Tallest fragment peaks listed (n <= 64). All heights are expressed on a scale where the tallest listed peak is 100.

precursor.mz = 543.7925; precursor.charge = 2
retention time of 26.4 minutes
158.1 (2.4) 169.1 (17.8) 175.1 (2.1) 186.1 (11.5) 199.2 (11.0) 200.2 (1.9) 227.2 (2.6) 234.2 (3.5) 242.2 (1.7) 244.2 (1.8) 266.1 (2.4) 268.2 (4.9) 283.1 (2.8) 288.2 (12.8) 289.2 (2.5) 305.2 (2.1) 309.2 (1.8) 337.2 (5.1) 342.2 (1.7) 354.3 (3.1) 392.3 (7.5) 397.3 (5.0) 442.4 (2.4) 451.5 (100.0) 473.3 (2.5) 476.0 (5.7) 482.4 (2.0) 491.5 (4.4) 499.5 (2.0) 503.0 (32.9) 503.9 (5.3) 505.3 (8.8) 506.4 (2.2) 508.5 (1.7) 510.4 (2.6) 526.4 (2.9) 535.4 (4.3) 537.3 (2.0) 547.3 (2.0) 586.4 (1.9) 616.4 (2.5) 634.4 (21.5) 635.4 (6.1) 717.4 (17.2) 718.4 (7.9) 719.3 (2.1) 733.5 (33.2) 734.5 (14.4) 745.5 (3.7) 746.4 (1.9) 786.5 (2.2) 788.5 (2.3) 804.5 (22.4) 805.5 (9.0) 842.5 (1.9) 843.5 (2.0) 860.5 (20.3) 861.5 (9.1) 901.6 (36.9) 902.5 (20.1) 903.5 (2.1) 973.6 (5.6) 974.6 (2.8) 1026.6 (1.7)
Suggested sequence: ANPAVEISASK
Match probability: 0.99
Modified residues: none; Formula: C46H79N13O17; Monoisotopic mass: 1085.5717 Da; Error: -1.1 ppm; Bonds covered: 8 of 10; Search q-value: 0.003; Order not shown by the fragments: A1-N2, S10-K11
Peak labels: y2+ = 234.2 | y3+ = 305.2 | y4+ = 392.3 | y5+ = 505.3 | y6+ = 634.4 | y7+ = 733.5 | y8+ = 804.5 | y9+ = 901.6 | y9++ = 451.5 | b2+ = 186.1 | b3+ = 283.1 | b4+ = 354.3 | y3-NH3+ = 288.2 | y6-H2O+ = 616.4 | y8-H2O+ = 786.5 | b2-NH3+ = 169.1 | b3-NH3+ = 266.1 | b4-NH3+ = 337.2 | a2+ = 158.1 | y5+ M+1 = 506.4 | y6+ M+1 = 635.4 | y7+ M+1 = 734.5 | y8+ M+1 = 805.5 | y9+ M+1 = 902.5

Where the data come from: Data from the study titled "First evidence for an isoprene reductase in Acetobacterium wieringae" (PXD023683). Sample conditions: organism: enrichment culture (Acetobacterium wieringae and Comamonas sp.); material: cells; medium: H2/bicarbonate minimal medium; treatment: no isoprene; time: 10 days. The enzyme used for digestion was trypsin. Acquisition details: instrument Orbitrap Fusion Lumos, fragmentation HCD. Fragment masses are of low resolution, good to about 0.5 m/z.